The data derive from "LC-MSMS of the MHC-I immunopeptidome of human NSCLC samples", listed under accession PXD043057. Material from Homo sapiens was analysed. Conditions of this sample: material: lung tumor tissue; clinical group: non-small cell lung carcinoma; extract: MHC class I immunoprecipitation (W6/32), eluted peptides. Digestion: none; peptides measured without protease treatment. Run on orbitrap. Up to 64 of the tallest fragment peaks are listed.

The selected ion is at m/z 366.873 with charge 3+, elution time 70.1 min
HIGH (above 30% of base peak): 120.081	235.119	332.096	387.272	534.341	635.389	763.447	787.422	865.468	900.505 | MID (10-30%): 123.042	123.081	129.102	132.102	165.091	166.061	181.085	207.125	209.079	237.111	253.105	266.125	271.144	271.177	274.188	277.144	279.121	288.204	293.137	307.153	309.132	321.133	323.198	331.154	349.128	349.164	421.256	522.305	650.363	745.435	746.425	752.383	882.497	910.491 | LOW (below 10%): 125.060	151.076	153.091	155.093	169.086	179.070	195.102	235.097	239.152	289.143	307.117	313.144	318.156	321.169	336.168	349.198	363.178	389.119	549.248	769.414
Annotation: y1 132.102; y2 288.204; y3 387.272; y4 534.341; y5 635.389; y6 763.447; y7 900.505; b3 336.168; y2-NH3 271.177; y6-H2O 745.435; y6-NH3 746.425; y7-H2O 882.497; b3-H2O 318.156; int. PHQ 363.178; imm(F) 120.081
Sequence: TPHQTFVRL - 0.99
Modifications: none; Chemical formula: C50H79N15O13; Theoretical neutral mass: 1097.5982 Da; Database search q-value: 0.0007; Protein match: Dolichyl-diphosphooligosaccharide--protein glycosyltransferase subunit 2 (RPN2, P04844); Species: Homo sapiens; Measured neutral mass: 1097.597 Da; Residues the ladder does not order: T1-P2